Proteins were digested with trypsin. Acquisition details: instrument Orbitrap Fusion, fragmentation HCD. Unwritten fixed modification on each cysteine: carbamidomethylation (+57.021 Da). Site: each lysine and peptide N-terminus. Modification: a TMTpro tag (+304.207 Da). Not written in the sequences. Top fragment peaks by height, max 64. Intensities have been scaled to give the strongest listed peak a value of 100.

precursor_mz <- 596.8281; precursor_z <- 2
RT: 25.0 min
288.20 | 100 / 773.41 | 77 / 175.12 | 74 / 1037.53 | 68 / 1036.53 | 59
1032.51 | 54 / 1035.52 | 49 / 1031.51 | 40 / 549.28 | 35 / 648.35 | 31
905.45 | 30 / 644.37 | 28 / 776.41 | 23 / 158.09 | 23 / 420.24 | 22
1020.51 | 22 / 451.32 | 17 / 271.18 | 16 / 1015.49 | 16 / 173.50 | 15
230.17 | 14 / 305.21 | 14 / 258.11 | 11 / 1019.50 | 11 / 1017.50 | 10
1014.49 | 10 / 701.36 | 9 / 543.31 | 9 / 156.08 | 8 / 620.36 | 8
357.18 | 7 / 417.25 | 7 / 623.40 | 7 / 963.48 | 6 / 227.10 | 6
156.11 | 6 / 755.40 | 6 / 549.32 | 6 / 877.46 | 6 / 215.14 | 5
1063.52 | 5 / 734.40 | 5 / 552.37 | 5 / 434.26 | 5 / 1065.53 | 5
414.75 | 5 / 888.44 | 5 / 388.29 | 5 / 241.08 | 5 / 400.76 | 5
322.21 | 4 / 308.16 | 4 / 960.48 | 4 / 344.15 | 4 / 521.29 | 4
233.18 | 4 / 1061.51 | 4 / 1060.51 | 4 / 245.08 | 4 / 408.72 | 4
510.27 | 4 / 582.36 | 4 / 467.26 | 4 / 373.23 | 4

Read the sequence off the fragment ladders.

Precursor m/z 596.8281, charge 2+, neutral mass 1191.642 Da.

The y ions, taken from the C-terminus, build up from water plus a proton (19.018):
y1 175.12: +156.10 = R
y2 288.20: +113.08 = L/I
y3 417.25: +129.05 = E
y5 644.37: +227.12 = maybe A + R, or L/I + N, or Q + V; order not shown
y6 773.41: +129.04 = E
Last y ion to MH+: 419.24 = D with the terminal +304.21

b series read N-terminus first; origin at a proton (1.007):
b1 420.24: +419.23 = D with the terminal +304.21
b2 549.28: +129.04 = E
b3 648.35: +99.07 = V
b4 776.41: +128.06 = Q
b5 905.45: +129.04 = E
What remains between the final b ion and the whole peptide (MH+, less water)? 269.19 = maybe L/I + R; order not shown

The spectrum matches DEVQELR, whose calculated mass is 1191.642 Da. The mass differences alone cannot distinguish L from I.

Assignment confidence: confident
Identified fragments: y1-NH3 158.09 | y1 175.12 | int. QE 258.11 | y2-NH3 271.18 | y2 288.20 | cleaved tag 305.21 | int. EVQ 357.18 | y3 417.25 | b1 420.24 | a2 521.29 | b2 549.28 | a3 620.36 | y5 644.37 | b3 648.35 | y6-H2O 755.40 | y6 773.41 | b4 776.41 | a5 877.46 | b5 905.45